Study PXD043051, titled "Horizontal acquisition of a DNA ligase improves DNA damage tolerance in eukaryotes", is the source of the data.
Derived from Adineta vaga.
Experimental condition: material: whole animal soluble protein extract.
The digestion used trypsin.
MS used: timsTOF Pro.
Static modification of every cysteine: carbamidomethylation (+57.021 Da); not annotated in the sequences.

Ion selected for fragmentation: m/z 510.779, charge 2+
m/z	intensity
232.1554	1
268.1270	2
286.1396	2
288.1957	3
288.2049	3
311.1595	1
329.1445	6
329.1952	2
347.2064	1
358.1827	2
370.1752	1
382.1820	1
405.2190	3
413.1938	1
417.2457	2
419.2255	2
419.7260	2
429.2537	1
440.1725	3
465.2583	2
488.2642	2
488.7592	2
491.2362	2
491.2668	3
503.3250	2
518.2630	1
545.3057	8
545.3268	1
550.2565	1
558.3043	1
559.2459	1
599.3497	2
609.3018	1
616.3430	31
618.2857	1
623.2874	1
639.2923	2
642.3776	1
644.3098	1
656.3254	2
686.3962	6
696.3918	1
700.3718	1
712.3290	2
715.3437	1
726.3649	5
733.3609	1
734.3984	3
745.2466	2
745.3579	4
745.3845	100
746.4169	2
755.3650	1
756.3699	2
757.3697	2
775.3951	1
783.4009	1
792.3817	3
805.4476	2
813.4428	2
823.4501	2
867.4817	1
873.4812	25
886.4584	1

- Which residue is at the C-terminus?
  Arginine, i.e. R.

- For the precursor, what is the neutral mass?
  (m/z − 1.00728) × 2 = 1019.543 Da.

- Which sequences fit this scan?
  FKEAQELR
Certainty: very high

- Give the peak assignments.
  {"y6+": 745.38, "y5+": 616.34, "y7+": 873.48, "y4+": 545.31, "internal EAQ": 329.14, "y2+": 288.20, "b3+": 405.22, "y3+": 417.25, "b6+": 733.36, "b6-H2O+": 715.34}

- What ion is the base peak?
  The peak at m/z 745.3845 is assigned to y6+, which represents the last 6 residues (EAQELR), charge 1+.

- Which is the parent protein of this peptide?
  ATP-dependent 6-phosphofructokinase (EDS130_LOCUS23682, A0A814UDW0, Adineta ricciae), residues 436 to 443 (other genes whose proteins hold it: 19).

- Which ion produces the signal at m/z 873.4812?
  That's y7+ at m/z 873.4812, in other words the last 7 residues (KEAQELR), charge 1+.

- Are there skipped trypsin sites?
  Total missed: 1 (after K2).